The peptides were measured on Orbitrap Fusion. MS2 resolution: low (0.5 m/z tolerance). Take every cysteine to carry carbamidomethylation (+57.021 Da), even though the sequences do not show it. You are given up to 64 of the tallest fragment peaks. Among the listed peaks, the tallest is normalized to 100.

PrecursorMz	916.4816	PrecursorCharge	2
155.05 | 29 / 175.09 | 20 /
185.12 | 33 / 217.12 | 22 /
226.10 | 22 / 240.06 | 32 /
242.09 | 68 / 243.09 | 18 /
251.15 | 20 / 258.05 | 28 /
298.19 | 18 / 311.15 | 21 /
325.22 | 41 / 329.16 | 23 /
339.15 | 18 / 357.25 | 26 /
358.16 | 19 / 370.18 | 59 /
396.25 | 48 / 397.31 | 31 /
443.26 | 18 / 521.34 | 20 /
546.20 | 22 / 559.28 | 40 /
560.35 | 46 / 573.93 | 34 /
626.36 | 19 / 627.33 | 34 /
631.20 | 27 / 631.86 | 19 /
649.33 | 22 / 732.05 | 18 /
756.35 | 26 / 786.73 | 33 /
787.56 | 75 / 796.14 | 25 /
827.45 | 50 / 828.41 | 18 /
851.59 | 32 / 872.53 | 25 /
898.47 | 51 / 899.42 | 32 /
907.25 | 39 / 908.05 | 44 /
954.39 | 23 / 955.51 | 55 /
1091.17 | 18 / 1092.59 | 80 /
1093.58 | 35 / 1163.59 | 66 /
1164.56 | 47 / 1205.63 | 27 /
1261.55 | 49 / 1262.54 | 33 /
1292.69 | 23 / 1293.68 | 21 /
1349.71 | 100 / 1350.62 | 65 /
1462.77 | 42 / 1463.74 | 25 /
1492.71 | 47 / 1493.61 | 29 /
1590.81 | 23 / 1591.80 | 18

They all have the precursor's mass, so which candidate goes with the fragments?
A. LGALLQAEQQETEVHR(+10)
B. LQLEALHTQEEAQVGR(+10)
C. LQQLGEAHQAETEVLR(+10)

Option C: LQQLGEAHQAETEVLR(+10).

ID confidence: almost certain
Interpreted peaks: y1 (185.12) | b2 (242.09) | y2 (298.19) | b3 (370.18) | y3 (397.31) | y5 (627.33) | y13^2 (732.05) | y6 (756.35) | y14^2 (796.14) | y7 (827.45) | y7 M+1 (828.41) | p-H2O^2 (907.25) | y8 (955.51) | y9 (1092.59) | y9 M+1 (1093.58) | y10 (1163.59) | y10 M+1 (1164.56) | b11 (1205.63) | y11 (1292.69) | y11 M+1 (1293.68) | y12 (1349.71) | y12 M+1 (1350.62) | y13 (1462.77) | y13 M+1 (1463.74) | y14 (1590.81) | y14 M+1 (1591.80)